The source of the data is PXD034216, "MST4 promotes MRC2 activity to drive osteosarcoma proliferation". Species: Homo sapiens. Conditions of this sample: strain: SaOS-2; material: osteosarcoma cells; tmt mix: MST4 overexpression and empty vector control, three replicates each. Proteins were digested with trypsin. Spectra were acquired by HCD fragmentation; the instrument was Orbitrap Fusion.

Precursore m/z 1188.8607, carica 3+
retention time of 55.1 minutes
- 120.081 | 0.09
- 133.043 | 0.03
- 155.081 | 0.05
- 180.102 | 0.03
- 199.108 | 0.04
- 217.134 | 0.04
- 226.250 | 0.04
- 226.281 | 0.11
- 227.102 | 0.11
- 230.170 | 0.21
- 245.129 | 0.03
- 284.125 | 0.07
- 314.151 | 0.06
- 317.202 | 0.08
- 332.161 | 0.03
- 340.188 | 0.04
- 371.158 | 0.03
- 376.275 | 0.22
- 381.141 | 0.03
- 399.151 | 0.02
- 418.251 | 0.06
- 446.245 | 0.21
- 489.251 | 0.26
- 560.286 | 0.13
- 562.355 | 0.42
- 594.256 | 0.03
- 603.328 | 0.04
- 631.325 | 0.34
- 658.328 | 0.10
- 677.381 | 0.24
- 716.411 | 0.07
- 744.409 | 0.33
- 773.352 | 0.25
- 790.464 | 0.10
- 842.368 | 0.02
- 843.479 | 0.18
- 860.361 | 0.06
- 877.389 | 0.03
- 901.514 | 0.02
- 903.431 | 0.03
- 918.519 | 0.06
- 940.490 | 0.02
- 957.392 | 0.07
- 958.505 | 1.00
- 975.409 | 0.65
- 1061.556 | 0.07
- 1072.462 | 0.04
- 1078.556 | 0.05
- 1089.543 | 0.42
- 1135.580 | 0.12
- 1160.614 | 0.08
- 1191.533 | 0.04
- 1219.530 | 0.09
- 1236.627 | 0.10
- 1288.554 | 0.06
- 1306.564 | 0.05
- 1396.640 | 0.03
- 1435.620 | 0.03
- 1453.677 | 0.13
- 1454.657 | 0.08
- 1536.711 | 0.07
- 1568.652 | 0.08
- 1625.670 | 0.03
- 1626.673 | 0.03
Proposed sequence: (tmt)-SEPDDSDPFSFDGPEIM(ox)GC(cam)TGC(cam)QIDWK(tmt)
Confidence: 99%
Chemical formula: C147[13C]8H228N34[15N]2O54S3
Theoretical neutral mass: 3563.5573 Da
Error: +0.8 ppm
Bonds covered: 19 of 26
Fragment matches: [(975.409, "b7"), (562.355, "y2"), (773.352, "b5"), (677.381, "y3"), (376.275, "y1"), (230.170, "tag ion"), (446.245, "b2"), (1453.677, "y10"), (1135.580, "y7"), (227.102, "int(EP)"), (1236.627, "y8"), (658.328, "b4"), (790.464, "y4"), (1219.530, "b9"), (120.081, "Imm-F"), (317.202, "b1"), (1568.652, "b12"), (957.392, "b7-H2O"), (284.125, "int(GPE)"), (1536.711, "y11-CH4SO"), (418.251, "a2"), (314.151, "int(PFS-H2O)"), (1288.554, "b10-H2O"), (918.519, "y5"), (155.081, "int(GP)"), (1306.564, "b10"), (1078.556, "y6"), (217.134, "int(PF-CO)"), (1191.533, "a9"), (199.108, "int(EP-CO)"), (340.188, "int(PEI)"), (1072.462, "b8"), (594.256, "int(PFSFD)"), (1435.620, "b11-H2O"), (1626.673, "b13 isotope"), (133.043, "Imm-C(cam)"), (332.161, "int(PFS)"), (1625.670, "b13"), (245.129, "int(PF)"), (842.368, "b6-H2O"), (399.151, "int(DGPE)")]